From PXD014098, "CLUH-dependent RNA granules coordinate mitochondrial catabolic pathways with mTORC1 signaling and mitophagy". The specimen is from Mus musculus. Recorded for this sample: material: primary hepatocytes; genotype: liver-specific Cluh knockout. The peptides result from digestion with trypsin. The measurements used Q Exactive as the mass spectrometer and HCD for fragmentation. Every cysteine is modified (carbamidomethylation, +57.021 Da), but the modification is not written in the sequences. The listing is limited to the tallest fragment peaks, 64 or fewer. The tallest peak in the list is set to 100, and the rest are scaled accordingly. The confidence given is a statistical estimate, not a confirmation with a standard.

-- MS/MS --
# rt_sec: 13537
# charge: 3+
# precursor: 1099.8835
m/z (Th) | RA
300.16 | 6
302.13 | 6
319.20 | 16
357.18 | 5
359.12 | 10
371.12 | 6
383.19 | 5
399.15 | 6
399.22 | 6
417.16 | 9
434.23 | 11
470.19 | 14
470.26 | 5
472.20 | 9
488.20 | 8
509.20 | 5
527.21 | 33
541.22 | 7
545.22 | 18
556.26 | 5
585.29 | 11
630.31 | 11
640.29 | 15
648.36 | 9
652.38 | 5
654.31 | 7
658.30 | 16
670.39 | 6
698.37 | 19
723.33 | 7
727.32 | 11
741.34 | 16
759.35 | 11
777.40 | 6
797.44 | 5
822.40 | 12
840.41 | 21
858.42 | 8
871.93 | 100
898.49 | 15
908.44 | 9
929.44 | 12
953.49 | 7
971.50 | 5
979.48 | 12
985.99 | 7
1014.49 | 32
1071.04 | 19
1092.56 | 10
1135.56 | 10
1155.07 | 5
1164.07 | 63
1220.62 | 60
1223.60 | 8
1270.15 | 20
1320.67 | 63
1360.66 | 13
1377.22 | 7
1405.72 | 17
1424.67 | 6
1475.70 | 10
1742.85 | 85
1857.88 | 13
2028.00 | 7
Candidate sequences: {"SVDDAGITVIGELGLDPGLDHMLAMETIDTAK": 0.99}
Mods: none
Formula: C141H233N35O51S2
Monoisotopic mass: 3296.6156 Da
Share of listed intensity explained: 86%
Bonds covered: 24 of 31
Source protein: Alpha-aminoadipic semialdehyde synthase, mitochondrial (Aass, Q99K67)
Location: 589-620
Species: Mus musculus
Precursor neutral mass: 3296.629 Da
Residues whose order the peaks leave open: S1-D3, P17-L19, T27-I28, T30-K32
Annotation: 300.16 (IGE internal), 302.13 (b3), 319.20 (y3), 357.18 (DAGI internal), 359.12 (DDAG internal), 383.19 (GLDP internal), 399.15 (b4-18), 399.22 (VIGE internal), 417.16 (b4), 434.23 (y4), 470.19 (b5-18), 488.20 (b5), 527.21 (b6-18), 545.22 (b6), 630.31 (a7), 640.29 (b7-18), 648.36 (y6), 658.30 (b7), 741.34 (b8-18), 759.35 (b8), 777.40 (y7), 840.41 (b9-18), 858.42 (b9), 871.93 (y16^2), 908.44 (y8), 929.44 (y17^2), 953.49 (b10-18), 971.50 (b10), 979.48 (y9), 985.99 (y18^2), 1014.49 (y19^2), 1071.04 (y20^2), 1092.56 (y10), 1135.56 (y21^2), 1155.07 (y22-18^2), 1164.07 (y22^2), 1220.62 (y23^2), 1223.60 (y11), 1270.15 (y24^2), 1320.67 (y25^2), 1360.66 (y12), 1377.22 (y26^2), 1405.72 (y27^2), 1475.70 (y13), 1742.85 (y16), 1857.88 (y17), 2028.00 (y19)